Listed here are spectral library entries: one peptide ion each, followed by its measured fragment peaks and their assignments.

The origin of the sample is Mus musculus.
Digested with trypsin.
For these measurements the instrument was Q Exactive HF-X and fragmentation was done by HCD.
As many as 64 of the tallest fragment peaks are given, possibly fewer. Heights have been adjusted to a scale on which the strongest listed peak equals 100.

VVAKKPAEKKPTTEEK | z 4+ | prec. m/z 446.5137
129.103	100	y1-H2O
130.087	6	y1-NH3
143.118	5	int. VA-CO
147.113	8	y1
169.097	3	int. PA
171.113	2	int. VA
171.150	55	a2
199.145	13	b2
200.140	16	int. AK
240.135	5	?
257.198	8	int. KK
258.146	13	y2-H2O
276.156	13	y2
298.140	7	int. PAE
328.235	5	int. AKK
352.678	9	y6++
359.029	4	?
360.030	8	?
361.026	7	?
377.236	2	?
405.199	1	y3
416.726	5	y7++
420.228	3	?
421.748	5	y15++++
422.002	1	y15++++ 13C
425.287	1	int. AKKP
426.234	11	int. KPAE
427.303	2	int. VAKK
429.200	1	int. PTTE
441.285	9	?
480.772	5	y8++
490.818	4	?
499.619	2	?
505.292	7	y13+++
506.247	5	y4
522.970	2	?
523.637	3	?
528.970	30	y14+++
536.321	1	?
554.330	14	int. PAEKK
556.320	3	?
558.243	3	int. PTTEE
561.994	15	y15+++
562.328	21	y15+++ 13C
580.812	6	y10++
607.296	5	y5
620.337	6	y11-H2O++
625.368	3	?
629.339	48	y11++
655.379	6	?
682.427	6	?
684.884	4	?
686.342	4	y6-H2O
693.388	18	y12++
704.348	40	y6
704.467	2	?
720.402	2	?
753.467	4	?
757.436	4	y13++
792.959	3	y14++
832.442	7	y7
982.519	4	?
1111.567	3	?
1257.687	1	?
Match confidence: 99%

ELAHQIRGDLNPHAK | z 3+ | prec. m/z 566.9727
122.081	12	?
129.102	59	y1-H2O
130.086	13	y1-NH3
131.070	14	?
147.113	23	y1
149.081	9	?
167.080	8	?
175.118	6	?
178.053	13	?
185.092	13	?
197.128	8	?
200.139	10	y2-H2O
201.070	7	?
205.107	6	?
207.124	12	?
209.104	6	?
210.025	10	?
212.040	9	?
215.139	35	a2
218.150	13	y2
233.095	14	?
235.120	8	?
243.134	9	b2
297.155	9	?
315.165	11	?
327.664	10	?
337.704	6	?
370.206	12	?
405.225	6	?
413.249	51	?
448.203	100	?
452.262	9	y4
460.240	7	?
462.584	15	y12+++
479.255	14	?
486.264	8	y13+++
501.757	6	b9-H2O++
502.266	6	?
503.266	10	?
517.262	25	?
557.236	7	?
560.807	5	y10++
560.961	25	p-H2O+++
561.305	36	p-NH3+++
594.359	5	?
594.861	7	?
606.322	5	?
606.821	5	?
615.322	24	b11-H2O++
620.304	8	?
620.808	8	?
624.326	13	b11++
624.838	20	y11++
654.320	11	?
656.305	8	?
692.409	17	?
693.373	21	y12++
719.867	9	?
728.890	20	y13++
729.883	7	?
745.456	5	?
783.366	6	?
912.406	9	?
1005.524	6	?
Match confidence: 99%

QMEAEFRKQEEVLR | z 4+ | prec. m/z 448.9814
120.081	13	imm F
121.032	14	?
122.081	10	?
129.102	13	?
131.070	11	?
134.993	29	?
138.066	15	?
144.048	11	?
147.101	8	?
149.081	14	?
153.004	13	?
155.082	11	?
160.043	11	?
161.009	8	?
167.081	100	?
173.092	12	?
175.025	16	?
175.119	35	y1
176.020	26	?
178.053	27	?
187.042	13	?
193.035	22	?
195.077	11	?
201.087	9	?
203.019	9	?
210.025	49	?
211.045	16	?
214.101	10	?
215.085	17	?
221.138	15	?
237.171	48	?
238.987	9	?
243.079	12	b2-NH3
257.003	9	?
288.203	31	y2
293.141	12	?
296.161	13	?
371.136	10	b3-H2O
375.234	9	?
387.271	34	y3
395.155	16	?
396.558	10	?
402.231	21	y9+++
413.166	30	?
439.242	9	?
440.223	12	?
440.473	12	?
442.173	9	b4-H2O
444.477	18	p-H2O++++
444.728	21	p-NH3++++
468.924	21	y11+++
500.262	11	?
500.595	12	?
505.935	54	?
516.314	29	y4
523.274	12	?
529.307	9	y8++
571.221	8	b5-H2O
594.335	9	y9-NH3++
602.843	41	y9++
645.357	21	y5
667.365	30	y10++
702.884	22	y11++
767.403	11	y12++
Match confidence: 99%